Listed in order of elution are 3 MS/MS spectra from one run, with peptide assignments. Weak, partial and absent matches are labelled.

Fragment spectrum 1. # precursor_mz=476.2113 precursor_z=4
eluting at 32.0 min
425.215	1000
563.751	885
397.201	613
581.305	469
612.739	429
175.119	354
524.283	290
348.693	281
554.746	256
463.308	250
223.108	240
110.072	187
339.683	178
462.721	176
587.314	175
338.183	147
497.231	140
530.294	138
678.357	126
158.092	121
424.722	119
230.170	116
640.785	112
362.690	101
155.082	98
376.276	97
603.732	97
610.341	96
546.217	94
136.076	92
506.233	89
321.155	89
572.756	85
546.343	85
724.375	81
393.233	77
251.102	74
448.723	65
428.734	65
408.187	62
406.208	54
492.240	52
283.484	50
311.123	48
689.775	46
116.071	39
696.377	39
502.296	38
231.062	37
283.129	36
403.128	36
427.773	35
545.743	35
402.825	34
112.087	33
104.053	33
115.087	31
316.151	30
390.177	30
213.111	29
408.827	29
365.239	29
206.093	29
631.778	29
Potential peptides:
1. (tmt)-YHGHSMS(ph)DPGVSYR [75%]
2. (tmt)-YHGHS(ph)MSDPGVSYR [25%]
Taxon: Mus musculus
Explained peaks under the best match:
425.215	1000 <y(3)>
563.751	885 <b(8)-98(2+)>
397.201	613 <none>
581.305	469 <y(5)>
612.739	429 <b(8)(2+)>
175.119	354 <y(1)>
524.283	290 <y(4)>
348.693	281 <none>
554.746	256 <none>
463.308	250 <none>
223.108	240 <internal SY-28>
110.072	187 <H immonium>
339.683	178 <y(6)(2+)>
462.721	176 <b(6)-18(2+)>
587.314	175 <b(3)>
338.183	147 <y(2)>
497.231	140 <y(9)-98(2+)>
530.294	138 <b(2)>
678.357	126 <y(6)>
158.092	121 <y(1)-17>
424.722	119 <none>
230.170	116 <cleaved tag>
640.785	112 <b(10)-98(2+)>
362.690	101 <b(4)(2+)>
155.082	98 <internal PG>
376.276	97 <none>
603.732	97 <b(8)-18(2+)>
610.341	96 <none>
546.217	94 <y(9)(2+)>
136.076	92 <Y immonium>
506.233	89 <b(7)-98(2+)>
321.155	89 <y(2)-17>
572.756	85 <none>
546.343	85 <none>
724.375	81 <b(4)>
393.233	77 <b(1)>
251.102	74 <internal SY>
448.723	65 <none>
428.734	65 <none>
408.187	62 <y(3)-17>
406.208	54 <b(5)(2+)>
492.240	52 <none>
283.484	50 <none>
311.123	48 <none>
689.775	46 <b(10)(2+)>
116.071	39 <none>
696.377	39 <a(4)>
502.296	38 <a(2)>
231.062	37 <none>
283.129	36 <none>
403.128	36 <none>
427.773	35 <none>
545.743	35 <none>
402.825	34 <none>
112.087	33 <R-17 immonium>
104.053	33 <M immonium>
115.087	31 <none>
316.151	30 <none>
390.177	30 <none>
213.111	29 <y(3)(2+)>
408.827	29 <b(8)(3+)>
365.239	29 <a(1)>
206.093	29 <none>
631.778	29 <none>

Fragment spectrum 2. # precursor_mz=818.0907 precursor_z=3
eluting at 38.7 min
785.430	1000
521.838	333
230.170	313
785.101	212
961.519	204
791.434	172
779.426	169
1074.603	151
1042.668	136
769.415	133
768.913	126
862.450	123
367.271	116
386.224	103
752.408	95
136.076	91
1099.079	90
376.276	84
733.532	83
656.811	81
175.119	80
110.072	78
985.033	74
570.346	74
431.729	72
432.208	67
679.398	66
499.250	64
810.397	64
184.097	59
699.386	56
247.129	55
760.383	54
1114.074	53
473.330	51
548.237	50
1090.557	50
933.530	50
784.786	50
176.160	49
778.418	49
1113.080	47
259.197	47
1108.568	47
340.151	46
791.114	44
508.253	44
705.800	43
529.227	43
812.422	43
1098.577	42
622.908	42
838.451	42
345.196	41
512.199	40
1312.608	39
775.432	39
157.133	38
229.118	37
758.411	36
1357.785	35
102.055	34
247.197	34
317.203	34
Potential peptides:
1. (tmt)-SS(ph)PERNDWEPPDK(tmt)K(tmt) [90%]
Bond coverage: 6 of 13; Taxon: Mus musculus
Explained peaks:
785.430	1000 <p-98(3+)>
521.838	333 <y(5)(2+)>
230.170	313 <cleaved tag>
785.101	212 <none>
961.519	204 <none>
791.434	172 <none>
779.426	169 <none>
1074.603	151 <none>
1042.668	136 <y(5)>
769.415	133 <none>
768.913	126 <none>
862.450	123 <none>
367.271	116 <y(2)(2+)>
386.224	103 <b(2)-98>
752.408	95 <none>
136.076	91 <none>
1099.079	90 <none>
376.276	84 <y(1)>
733.532	83 <y(2)>
656.811	81 <b(9)-98(2+)>
175.119	80 <none>
110.072	78 <none>
985.033	74 <y(12)(2+)>
570.346	74 <internal PDK(tmt)>
431.729	72 <none>
432.208	67 <none>
679.398	66 <y(7)(2+)>
499.250	64 <b(7)-98(2+)>
810.397	64 <none>
184.097	59 <none>
699.386	56 <none>
247.129	55 <none>
760.383	54 <none>
1114.074	53 <none>
473.330	51 <none>
548.237	50 <b(7)(2+)>
1090.557	50 <none>
933.530	50 <none>
784.786	50 <none>
176.160	49 <none>
778.418	49 <none>
1113.080	47 <none>
259.197	47 <none>
1108.568	47 <none>
340.151	46 <none>
791.114	44 <none>
508.253	44 <none>
705.800	43 <b(9)(2+)>
529.227	43 <none>
812.422	43 <none>
1098.577	42 <none>
622.908	42 <none>
838.451	42 <none>
345.196	41 <none>
512.199	40 <none>
1312.608	39 <b(9)-98>
775.432	39 <none>
157.133	38 <none>
229.118	37 <none>
758.411	36 <none>
1357.785	35 <y(7)>
102.055	34 <E immonium>
247.197	34 <none>
317.203	34 <b(1)>

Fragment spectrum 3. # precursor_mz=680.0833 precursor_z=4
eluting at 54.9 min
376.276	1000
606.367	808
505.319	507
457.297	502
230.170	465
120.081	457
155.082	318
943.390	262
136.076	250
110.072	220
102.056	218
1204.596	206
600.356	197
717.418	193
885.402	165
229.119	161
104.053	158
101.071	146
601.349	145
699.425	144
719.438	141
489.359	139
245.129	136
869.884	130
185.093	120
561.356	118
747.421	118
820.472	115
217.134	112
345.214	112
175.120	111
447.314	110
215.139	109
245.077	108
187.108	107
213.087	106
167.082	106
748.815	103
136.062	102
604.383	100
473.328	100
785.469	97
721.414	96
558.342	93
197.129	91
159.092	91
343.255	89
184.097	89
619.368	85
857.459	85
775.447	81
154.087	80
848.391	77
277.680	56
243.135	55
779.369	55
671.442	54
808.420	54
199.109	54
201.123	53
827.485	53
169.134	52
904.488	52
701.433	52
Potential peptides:
1. (tmt)-INPYMSS(ph)PC(cam)HIEM(ox)ILTEK(tmt) [75%]
2. (tmt)-INPYMS(ph)SPC(cam)HIEM(ox)ILTEK(tmt) [20%]
Explained peaks under the best match:
376.276	1000 <y(1)>
606.367	808 <y(3)>
505.319	507 <y(2)>
457.297	502 <b(2)>
230.170	465 <cleaved tag>
120.081	457 <none>
155.082	318 <none>
943.390	262 <b(13)(2+)>
136.076	250 <Y immonium>
110.072	220 <H immonium>
102.056	218 <E immonium>
1204.596	206 <none>
600.356	197 <none>
717.418	193 <b(4)>
885.402	165 <none>
229.119	161 <none>
104.053	158 <M immonium>
101.071	146 <none>
601.349	145 <none>
699.425	144 <none>
719.438	141 <y(4)>
489.359	139 <none>
245.129	136 <none>
869.884	130 <b(12)(2+)>
185.093	120 <none>
561.356	118 <none>
747.421	118 <none>
820.472	115 <none>
217.134	112 <none>
345.214	112 <none>
175.120	111 <none>
447.314	110 <none>
215.139	109 <internal LT>
245.077	108 <none>
187.108	107 <none>
213.087	106 <none>
167.082	106 <none>
748.815	103 <b(10)(2+)>
136.062	102 <none>
604.383	100 <none>
473.328	100 <none>
785.469	97 <none>
721.414	96 <none>
558.342	93 <none>
197.129	91 <internal LT-18>
159.092	91 <none>
343.255	89 <b(1)>
184.097	89 <none>
619.368	85 <none>
857.459	85 <none>
775.447	81 <none>
154.087	80 <none>
848.391	77 <none>
277.680	56 <none>
243.135	55 <internal IE>
779.369	55 <none>
671.442	54 <none>
808.420	54 <y(11)(2+)>
199.109	54 <none>
201.123	53 <none>
827.485	53 <none>
169.134	52 <none>
904.488	52 <none>
701.433	52 <y(4)-18>
Likely also present: (tmt)-YTLNVLEDLGEGQK(tmt) (3+, m/z 679.72): 561.356 (y(3)), 721.414 (b(4)), 747.421 (y(5)), 820.472 (b(5))

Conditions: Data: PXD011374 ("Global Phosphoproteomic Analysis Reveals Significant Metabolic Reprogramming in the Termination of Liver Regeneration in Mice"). Species of origin: Mus musculus. The sample: material: liver; extract: phosphopeptides (IMAC enrichment). Proteins were cut into peptides with trypsin. The instrument was Q Exactive Plus, and the fragmentation method was HCD.